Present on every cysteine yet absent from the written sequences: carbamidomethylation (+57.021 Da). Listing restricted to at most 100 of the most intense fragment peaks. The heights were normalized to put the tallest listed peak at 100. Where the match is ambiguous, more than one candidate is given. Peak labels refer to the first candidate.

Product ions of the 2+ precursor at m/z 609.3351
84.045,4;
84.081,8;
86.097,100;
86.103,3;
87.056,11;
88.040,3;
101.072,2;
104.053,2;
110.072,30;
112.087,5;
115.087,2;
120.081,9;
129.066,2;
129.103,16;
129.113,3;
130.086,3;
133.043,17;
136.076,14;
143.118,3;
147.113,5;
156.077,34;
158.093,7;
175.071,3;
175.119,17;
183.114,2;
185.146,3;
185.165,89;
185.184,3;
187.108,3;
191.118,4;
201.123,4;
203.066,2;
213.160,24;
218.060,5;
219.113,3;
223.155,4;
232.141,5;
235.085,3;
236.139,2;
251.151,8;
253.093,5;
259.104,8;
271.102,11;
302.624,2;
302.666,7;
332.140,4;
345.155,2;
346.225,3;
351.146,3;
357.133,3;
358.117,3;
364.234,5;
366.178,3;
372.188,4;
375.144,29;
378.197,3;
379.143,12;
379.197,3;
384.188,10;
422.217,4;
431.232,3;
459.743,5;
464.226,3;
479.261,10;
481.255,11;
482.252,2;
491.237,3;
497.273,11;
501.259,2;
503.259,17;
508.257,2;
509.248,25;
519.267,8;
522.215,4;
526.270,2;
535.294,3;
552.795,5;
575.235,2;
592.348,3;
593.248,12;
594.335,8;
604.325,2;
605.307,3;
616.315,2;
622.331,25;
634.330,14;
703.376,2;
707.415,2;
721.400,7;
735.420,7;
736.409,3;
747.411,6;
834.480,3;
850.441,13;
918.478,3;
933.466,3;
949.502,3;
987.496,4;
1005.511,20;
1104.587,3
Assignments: y1+ +H 156.077 | y2+ +D 271.102 | y3+ +L 384.188 | y4+ +I 497.273 | y5+ +H 634.330 | y6+ +L 747.411 | y7++ +N 431.232 | y8+ +G 918.478 | y8++ 459.743 | y9+ +S 1005.511 | y9++ 503.259 | y10+ +V 1104.587 | y10++ 552.795 | b2+ +IV 213.160 | b7+ 721.400 | b8+ +I 834.480 | y2-H2O+ 253.093 | y3-H2O+ 366.178 | y4-H2O+ 479.261 | y5-H2O+ 616.315 | y9-H2O+ 987.496 | a2+ 185.165 | internal VS 187.108 | internal LH-CO 223.155 | internal LH 251.151 | internal SGN 259.104 | internal LHI 364.234 | internal SGNL 372.188 | internal GNLH 422.217 | immonium L/I 86.097 | immonium N 87.056 | immonium D 88.040 | immonium H 110.072
Candidate: IVSGNLHILDH
Reliability: very high, 99%
Competing matches: none
Elemental formula: C54H88N16O16
Theoretical neutral mass: 1216.6564 Da
Error: -0.6 ppm
Matched intensity: 54%
Cleavages seen: 10 of 10
From protein: UTP--glucose-1-phosphate uridylyltransferase (EmuJ_000843500, A0A068Y7S5)
Precursor neutral mass: 1216.656 Da
Residues whose order the peaks leave open: none

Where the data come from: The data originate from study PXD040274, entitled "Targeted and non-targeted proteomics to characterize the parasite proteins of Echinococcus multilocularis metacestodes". Species sampled: Echinococcus multilocularis. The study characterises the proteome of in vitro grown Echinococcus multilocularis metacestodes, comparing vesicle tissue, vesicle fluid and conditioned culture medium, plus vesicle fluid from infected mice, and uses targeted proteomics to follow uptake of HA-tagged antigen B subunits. Digestion: trypsin. Note that fragmentation was by HCD.